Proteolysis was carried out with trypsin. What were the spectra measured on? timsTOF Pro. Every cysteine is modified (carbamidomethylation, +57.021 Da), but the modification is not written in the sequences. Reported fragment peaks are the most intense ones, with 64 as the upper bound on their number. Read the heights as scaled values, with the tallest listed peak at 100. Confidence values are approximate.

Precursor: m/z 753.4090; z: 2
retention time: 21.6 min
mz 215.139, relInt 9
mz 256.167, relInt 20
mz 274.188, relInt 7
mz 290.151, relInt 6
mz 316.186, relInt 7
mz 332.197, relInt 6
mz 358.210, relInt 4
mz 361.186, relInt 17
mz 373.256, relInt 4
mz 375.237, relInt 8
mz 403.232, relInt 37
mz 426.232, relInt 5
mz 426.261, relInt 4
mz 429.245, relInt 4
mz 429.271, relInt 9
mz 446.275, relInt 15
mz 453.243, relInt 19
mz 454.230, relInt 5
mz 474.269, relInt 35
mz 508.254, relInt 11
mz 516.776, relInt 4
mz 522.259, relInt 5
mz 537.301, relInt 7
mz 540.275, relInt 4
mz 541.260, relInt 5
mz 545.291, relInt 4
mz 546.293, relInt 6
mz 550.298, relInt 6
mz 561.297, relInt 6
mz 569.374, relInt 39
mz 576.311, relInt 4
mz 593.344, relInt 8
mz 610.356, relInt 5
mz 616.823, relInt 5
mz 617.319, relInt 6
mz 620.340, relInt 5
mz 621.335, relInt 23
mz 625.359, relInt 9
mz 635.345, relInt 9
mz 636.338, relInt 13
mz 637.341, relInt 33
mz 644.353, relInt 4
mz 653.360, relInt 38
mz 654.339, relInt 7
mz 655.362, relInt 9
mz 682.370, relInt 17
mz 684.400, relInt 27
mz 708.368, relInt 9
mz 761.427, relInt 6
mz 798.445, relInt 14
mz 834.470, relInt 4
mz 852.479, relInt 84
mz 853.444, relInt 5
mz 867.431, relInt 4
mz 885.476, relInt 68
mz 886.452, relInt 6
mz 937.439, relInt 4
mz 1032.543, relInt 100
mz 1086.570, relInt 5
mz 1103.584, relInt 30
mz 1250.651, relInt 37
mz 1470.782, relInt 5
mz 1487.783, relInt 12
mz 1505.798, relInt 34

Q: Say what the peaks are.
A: 1032.543 y(9) | 885.476 y(8) | 569.374 y(5) | 403.232 b(4) | 1250.651 y(11) | 474.269 b(5) | 1505.798 precursor | 1103.584 y(10) | 684.400 y(6) | 621.335 b(6) | 256.167 b(3) | 682.370 y(12)++ | 446.275 a(5) | 798.445 y(7) | 708.368 b(7) | 375.237 a(4) | 593.344 a(6) | 274.188 y(2) | 617.319 y(11)-NH3++ | 332.197 AIF internal | 616.823 y(11)-H2O++ | 516.776 y(9)++ | 373.256 y(3) | 937.439 b(9)

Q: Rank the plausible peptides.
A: AAIFAFSNDPVVVR
How sure: 0.99

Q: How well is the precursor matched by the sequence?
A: theoretical_mz=753.4092; error=-0.2 ppm.

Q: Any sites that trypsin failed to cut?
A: No missed cleavages.

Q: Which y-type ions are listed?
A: y2, y3, y5, y6, y7, y8, y9, y10, y11 and y12.

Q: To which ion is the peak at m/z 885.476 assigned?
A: The m/z 885.476 peak is y(8), meaning the last 8 residues (SNDPVVVR), charge 1+.